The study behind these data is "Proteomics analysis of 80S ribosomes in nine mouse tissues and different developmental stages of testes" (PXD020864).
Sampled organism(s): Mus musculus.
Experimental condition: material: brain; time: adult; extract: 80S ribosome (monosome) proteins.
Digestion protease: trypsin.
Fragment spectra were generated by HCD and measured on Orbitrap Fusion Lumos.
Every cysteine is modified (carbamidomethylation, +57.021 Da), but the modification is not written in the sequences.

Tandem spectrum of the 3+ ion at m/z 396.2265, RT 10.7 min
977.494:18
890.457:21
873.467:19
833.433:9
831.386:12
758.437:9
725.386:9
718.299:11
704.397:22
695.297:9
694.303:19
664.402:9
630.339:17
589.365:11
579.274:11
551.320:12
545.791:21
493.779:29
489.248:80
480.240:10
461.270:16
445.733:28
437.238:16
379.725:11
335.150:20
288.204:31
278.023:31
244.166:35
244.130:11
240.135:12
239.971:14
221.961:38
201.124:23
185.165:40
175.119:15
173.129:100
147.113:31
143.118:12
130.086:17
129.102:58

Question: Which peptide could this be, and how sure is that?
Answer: SLIDKEKEPK (prob. 0.99)

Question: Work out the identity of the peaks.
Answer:
m/z 129.102: y1-H2O
m/z 130.086: y1-NH3
m/z 147.113: y1
m/z 173.129: a2
m/z 201.124: b2
m/z 244.166: y2
m/z 379.725: y6++
m/z 437.238: y7++
m/z 493.779: y8++
m/z 758.437: y6
m/z 873.467: y7

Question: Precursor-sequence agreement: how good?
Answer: Referenced to the computed m/z of 396.2274, the error is -2.4 ppm.

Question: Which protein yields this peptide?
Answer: Versican core protein (Vcan, Q62059), residues 618 to 627.

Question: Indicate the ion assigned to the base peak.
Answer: Identity of m/z 173.129: a2 - the first 2 residues (SL), charge 1+, minus CO.

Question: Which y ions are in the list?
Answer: y1, y2, y6, y7 and y8.